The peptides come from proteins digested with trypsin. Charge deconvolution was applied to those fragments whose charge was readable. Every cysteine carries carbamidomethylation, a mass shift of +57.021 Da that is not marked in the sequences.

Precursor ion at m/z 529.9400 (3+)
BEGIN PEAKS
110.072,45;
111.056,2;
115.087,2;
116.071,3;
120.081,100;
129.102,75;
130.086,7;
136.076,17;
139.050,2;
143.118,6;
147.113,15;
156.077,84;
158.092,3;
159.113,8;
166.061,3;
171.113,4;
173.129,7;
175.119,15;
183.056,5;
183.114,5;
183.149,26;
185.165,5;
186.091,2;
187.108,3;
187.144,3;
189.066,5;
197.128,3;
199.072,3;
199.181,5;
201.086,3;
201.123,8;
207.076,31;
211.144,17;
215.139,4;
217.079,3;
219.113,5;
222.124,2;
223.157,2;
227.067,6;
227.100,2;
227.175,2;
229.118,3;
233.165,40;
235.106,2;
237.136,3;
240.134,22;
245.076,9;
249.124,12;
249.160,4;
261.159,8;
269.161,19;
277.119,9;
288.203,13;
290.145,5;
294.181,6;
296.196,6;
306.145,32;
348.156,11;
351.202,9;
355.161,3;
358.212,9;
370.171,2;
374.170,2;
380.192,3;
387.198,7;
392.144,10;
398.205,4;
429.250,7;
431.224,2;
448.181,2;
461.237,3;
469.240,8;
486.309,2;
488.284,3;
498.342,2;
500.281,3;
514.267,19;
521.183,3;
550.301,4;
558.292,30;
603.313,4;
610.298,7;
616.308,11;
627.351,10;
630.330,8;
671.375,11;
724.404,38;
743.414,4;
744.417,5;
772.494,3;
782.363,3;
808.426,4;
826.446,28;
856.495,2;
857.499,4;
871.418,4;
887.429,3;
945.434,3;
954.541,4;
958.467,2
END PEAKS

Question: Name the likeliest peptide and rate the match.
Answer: IFEDEKPIFAEIH (0.99)

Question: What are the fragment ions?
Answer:
- immonium H, 110.072
- immonium F, 120.081
- y(1), 156.077
- a(2), 233.165
- b(2), 261.159
- y(2), 269.161
- int. FAE, 348.156
- int. PIF, 358.212
- y(3)-H2O, 380.192
- int. FED, 392.144
- y(3), 398.205
- int. PIFA, 429.250
- int. IFAE, 461.237
- y(4), 469.240
- int. KPIF, 486.309
- int. PIFAE, 558.292
- y(5), 616.308
- int. PIFAEI, 671.375
- y(7), 826.446
- y(8), 954.541

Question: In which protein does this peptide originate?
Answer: SFRICE_023336 (SFRICE_023336, A0A2H1WRD4, Spodoptera frugiperda), residues 102 to 114 (shared; other genes: 1).

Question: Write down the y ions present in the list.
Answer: y1, y2, y3, y4, y5, y7 and y8.